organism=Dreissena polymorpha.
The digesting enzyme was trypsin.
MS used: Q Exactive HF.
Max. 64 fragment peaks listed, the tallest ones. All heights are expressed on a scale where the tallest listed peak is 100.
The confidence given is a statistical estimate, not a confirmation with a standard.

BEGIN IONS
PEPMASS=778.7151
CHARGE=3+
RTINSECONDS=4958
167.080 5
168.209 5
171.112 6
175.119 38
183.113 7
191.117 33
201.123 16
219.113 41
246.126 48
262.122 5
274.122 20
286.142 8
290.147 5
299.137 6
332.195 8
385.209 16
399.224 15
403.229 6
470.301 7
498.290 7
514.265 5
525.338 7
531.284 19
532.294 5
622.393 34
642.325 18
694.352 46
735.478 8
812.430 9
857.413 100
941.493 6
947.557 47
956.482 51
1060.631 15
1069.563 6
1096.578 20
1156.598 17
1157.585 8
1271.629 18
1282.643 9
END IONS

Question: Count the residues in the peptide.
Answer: Length: 20 residues.

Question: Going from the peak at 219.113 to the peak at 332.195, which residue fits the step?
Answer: The gap comes to 113.082. The residue that fits is leucine or isoleucine (L/I), residue mass 113.084.

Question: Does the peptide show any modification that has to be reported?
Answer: None.

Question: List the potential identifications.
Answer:
1) AFLSSSDQNLDSLVYYQLDR, almost certain

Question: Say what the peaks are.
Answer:
175.119,y1
183.113,internal LS-H2O
191.117,a2
201.123,internal LS
219.113,b2
290.147,y2
332.195,b3
403.229,y3
514.265,y4-NH3
531.284,y4
694.352,y5
857.413,y6
956.482,y7
1069.563,y8
1156.598,y9
1271.629,y10

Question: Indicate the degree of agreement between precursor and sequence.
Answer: The calculated m/z comes out at 778.7131, for an error of +2.5 ppm.

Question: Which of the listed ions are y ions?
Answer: y1, y2, y3, y4, y5, y6, y7, y8, y9 and y10.

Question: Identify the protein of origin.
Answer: FZ domain-containing protein (DPMN_184220, A0A9D4DI38), residues 1678 to 1697; the same sequence is also encoded elsewhere (other genes: 1).

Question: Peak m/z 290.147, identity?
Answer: The peak at m/z 290.147 is the ion y2, which here means the last 2 residues (DR), charge 1+.